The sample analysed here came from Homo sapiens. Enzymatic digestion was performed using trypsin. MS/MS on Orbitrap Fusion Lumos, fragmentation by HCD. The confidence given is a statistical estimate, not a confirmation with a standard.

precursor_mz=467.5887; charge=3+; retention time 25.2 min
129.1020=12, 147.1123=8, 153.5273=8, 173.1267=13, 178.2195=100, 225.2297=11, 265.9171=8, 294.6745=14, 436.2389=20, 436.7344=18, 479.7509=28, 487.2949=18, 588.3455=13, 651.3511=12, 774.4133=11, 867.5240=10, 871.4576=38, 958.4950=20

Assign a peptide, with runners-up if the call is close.
* VTK[GG]SPGETSKPR (confidence 0.99)

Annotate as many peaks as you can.
y4: 487.2949
y5: 588.3455
y5++: 294.6745
y7: 774.4133
y8: 871.4576
y8++: 436.2389
y9: 958.4950
y9++: 479.7509
y11++: 651.3511
a2: 173.1267

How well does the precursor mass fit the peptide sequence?
The theoretical value, m/z 467.5879, yields a relative error of +1.7 ppm.

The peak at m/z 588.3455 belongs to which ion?
m/z 588.3455 is y5: the last 5 residues (TSKPR), charge 1+.

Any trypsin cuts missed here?
None present.